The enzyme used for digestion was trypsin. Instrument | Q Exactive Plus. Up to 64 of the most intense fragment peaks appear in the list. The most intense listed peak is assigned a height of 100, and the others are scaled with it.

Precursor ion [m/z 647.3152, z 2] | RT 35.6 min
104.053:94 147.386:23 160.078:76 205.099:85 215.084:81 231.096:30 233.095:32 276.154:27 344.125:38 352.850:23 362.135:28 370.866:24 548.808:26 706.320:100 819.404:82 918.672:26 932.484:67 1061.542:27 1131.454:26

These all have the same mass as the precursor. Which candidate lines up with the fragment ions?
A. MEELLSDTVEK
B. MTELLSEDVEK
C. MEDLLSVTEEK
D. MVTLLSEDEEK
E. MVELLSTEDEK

B fits best. Matching the b and y ions to the spectrum gives 1 for A, 6 for B, 1 for C, 1 for D and 1 for E.

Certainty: 99%
Matched peaks: M immonium (104.053); a2 (205.099); b2-H2O (215.084); int(TE) (231.096); b2 (233.095); y2 (276.154); b3-H2O (344.125); b3 (362.135); y6 (706.320); y7 (819.404); y8 (932.484)